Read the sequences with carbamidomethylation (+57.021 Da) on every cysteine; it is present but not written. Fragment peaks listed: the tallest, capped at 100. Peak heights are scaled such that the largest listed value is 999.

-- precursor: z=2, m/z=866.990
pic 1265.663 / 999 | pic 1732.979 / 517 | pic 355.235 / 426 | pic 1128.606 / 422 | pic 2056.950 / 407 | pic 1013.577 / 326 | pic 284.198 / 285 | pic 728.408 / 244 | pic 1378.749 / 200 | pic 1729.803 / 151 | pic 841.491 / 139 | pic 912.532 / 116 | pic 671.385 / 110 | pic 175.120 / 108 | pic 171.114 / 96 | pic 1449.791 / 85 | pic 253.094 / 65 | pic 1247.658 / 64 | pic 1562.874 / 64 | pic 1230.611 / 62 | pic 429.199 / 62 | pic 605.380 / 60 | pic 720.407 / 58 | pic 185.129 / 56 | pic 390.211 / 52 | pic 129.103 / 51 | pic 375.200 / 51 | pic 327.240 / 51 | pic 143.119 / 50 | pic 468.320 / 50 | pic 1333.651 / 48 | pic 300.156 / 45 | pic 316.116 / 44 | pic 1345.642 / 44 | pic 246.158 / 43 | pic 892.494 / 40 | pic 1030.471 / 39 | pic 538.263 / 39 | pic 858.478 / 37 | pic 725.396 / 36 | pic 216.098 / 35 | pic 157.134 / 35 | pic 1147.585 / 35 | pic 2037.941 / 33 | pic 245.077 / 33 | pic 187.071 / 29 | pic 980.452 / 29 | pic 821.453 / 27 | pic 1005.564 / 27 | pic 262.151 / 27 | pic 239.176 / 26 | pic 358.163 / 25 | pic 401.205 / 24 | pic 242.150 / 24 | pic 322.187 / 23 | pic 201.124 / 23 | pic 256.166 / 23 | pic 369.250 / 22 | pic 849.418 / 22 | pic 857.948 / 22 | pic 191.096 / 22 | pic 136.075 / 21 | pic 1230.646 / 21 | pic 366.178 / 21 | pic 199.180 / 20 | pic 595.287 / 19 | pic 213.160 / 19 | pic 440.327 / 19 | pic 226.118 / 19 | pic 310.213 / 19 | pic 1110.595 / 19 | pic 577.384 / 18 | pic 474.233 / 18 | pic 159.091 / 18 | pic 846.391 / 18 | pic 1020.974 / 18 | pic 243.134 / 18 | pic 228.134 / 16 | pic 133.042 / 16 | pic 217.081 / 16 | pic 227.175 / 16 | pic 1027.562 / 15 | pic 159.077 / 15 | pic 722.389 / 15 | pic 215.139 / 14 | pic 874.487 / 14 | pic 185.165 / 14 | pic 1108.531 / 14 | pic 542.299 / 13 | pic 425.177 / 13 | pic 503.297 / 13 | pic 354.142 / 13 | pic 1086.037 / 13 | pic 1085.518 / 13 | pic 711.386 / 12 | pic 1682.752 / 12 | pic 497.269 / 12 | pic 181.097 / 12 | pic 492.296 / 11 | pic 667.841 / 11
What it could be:
1. AVIAIHDTALGPALGGTR: confident, 99%
Mods: none; Calculated monoisotopic mass: 1731.9632 Da; Explained intensity: 73%; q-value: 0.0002; Protein: Valine dehydrogenase (vdh5, A0ABY3Z313); Position in protein: 41-58; Precursor neutral mass: 1731.965 Da; Order taken from the database: A1-V2, P12-A13, G15-T17
Peak identities:
- a2, 143.119
- int(IA-CO), 157.134
- int(GT), 159.077
- b2, 171.114
- y1, 175.120
- int(IA), 185.129
- int(VI-CO), 185.165
- int(VI), 213.160
- int(GGT), 216.098
- int(DT), 217.081
- int(GPA), 226.118
- int(LGG), 228.134
- int(ALG), 242.150
- int(HD), 253.094
- b3, 284.198
- int(AIH), 322.187
- a4, 327.240
- int(HDT), 354.142
- b4, 355.235
- int(IHD), 366.178
- y4, 390.211
- int(DTAL), 401.205
- int(HDTA), 425.177
- a5, 440.327
- b5, 468.320
- y5, 503.297
- a6, 577.384
- b6, 605.380
- y7, 671.385
- y8-NH3, 711.386
- b7, 720.407
- y15(2+), 725.396
- y8, 728.408
- b8, 821.453
- y9, 841.491
- prec-NH3(2+), 858.478
- b9-H2O, 874.487
- b9, 892.494
- y10, 912.532
- y11, 1013.577
- y12-H2O, 1110.595
- y12, 1128.606
- y13-H2O, 1247.658
- y13, 1265.663
- y14, 1378.749
- y15, 1449.791
- y16, 1562.874
- prec, 1732.979

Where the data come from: Derived from Streptomyces rimosus subsp. rimosus. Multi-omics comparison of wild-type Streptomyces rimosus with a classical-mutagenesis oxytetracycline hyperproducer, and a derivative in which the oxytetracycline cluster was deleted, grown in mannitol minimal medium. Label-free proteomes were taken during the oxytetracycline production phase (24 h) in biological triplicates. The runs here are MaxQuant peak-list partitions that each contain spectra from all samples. Sample conditions: material: cells. Enzyme used for proteolysis: trypsin. Which instrument? Q Exactive HF. Where isotope peaks gave a fragment's charge, it was converted to its singly charged m/z.